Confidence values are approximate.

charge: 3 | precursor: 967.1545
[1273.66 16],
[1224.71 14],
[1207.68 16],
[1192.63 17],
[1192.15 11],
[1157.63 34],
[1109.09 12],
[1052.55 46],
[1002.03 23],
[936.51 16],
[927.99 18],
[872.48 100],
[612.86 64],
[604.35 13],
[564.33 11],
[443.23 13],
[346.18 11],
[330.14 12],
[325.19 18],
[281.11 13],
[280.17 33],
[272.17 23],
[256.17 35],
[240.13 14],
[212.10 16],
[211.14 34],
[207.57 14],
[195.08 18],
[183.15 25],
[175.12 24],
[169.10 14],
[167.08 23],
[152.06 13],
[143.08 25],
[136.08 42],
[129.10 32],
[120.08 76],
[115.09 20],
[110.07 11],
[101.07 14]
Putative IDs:
  AALYS[+79.9663]PITMQPSSTFPPISTITSRPR | 99%
Modifications: phosphorylation on S5; Chemical formula: C126H204N33O41PS; Calculated monoisotopic mass: 2898.4351 Da; Precursor mass error: +2.3 ppm; Intensity explained: 74%; Cleavages seen: 12 of 25
Peak annotations:
872.48 → y16²⁺
120.08 → Imm-F
612.86 → y11²⁺
1052.55 → y19²⁺
136.08 → Imm-Y
256.17 → b3
211.14 → internal PI
1157.63 → y21²⁺
183.15 → internal PI-CO
143.08 → b2
175.12 → y1
272.17 → y2
1002.03 → y18²⁺
115.09 → a2
927.99 → y17-NH3²⁺
1273.66 → y23-H3PO4²⁺
936.51 → y17²⁺
1207.68 → y11-NH3
1224.71 → y11
101.07 → Imm-Q
604.35 → y11-NH3²⁺
443.23 → internal PITM
1109.09 → y20²⁺
346.18 → internal ITM
564.33 → y10²⁺

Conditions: The sample was prepared from Neurospora crassa. Sample conditions: strain: FGSC 2489; genotype: wild type; medium: Vogel's salts, pre-grown on 2% sucrose; treatment: D-glucose; dose: 2 mM; time: 2 minute; extract: IMAC phosphopeptide enrichment. The instrument in this experiment was Q Exactive.